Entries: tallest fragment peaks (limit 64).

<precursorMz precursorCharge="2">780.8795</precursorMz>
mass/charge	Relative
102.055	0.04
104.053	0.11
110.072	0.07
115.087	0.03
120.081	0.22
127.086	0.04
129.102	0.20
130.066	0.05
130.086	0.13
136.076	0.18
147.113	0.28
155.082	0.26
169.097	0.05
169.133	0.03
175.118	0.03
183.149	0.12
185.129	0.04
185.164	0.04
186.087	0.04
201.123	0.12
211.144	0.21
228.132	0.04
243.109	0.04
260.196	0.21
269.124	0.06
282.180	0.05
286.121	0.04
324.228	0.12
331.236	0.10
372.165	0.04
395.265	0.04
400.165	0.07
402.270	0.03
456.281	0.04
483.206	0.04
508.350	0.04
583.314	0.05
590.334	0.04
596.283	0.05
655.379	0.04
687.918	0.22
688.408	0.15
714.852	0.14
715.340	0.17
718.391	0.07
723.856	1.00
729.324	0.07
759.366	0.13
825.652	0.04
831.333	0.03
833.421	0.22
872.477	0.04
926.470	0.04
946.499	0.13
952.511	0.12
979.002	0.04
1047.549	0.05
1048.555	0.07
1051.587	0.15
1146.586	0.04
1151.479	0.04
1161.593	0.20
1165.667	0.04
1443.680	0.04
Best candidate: (carb)-APGMNTIDQGMAALK [99%]
Molecular formula: C64H109N19O22S2
Calculated mass: 1559.7436 Da
Explained intensity: 55%
Backbone bonds with an ion: 12 of 14
Source protein: YTH domain-containing family protein 2 (YTHDF2, Q9Y5A9)
Location: 179-193
Protein's organism: Homo sapiens
Order taken from the database: P2-G3, G10-M11
Interpreted peaks: y1 +K = 147.11, y2 +L = 260.20, y3 +A = 331.24, y4 +A = 402.27, y6 +GM = 590.33, y7 +Q = 718.39, y8 +D = 833.42, y9 +I = 946.50, y10 +T = 1047.55, y11 +N = 1161.59, y14++ +PGM = 723.86, b3 +(carb)-APG = 269.12, b4 +M = 400.17, y1-H2O = 129.10, y1-NH3 = 130.09, y14-H2O++ = 714.85, y14-NH3++ = 715.34, int. PG-CO = 127.09, int. PG = 155.08, int. AL = 185.13, int. QG = 186.09, int. PGM = 286.12, M immonium = 104.05, y10 isotope = 1048.56

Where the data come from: The sample under study is from Homo sapiens. Experimental condition: material: cell line; strain: TOV112DR. The peptides result from digestion with trypsin. Fragmentation used: HCD.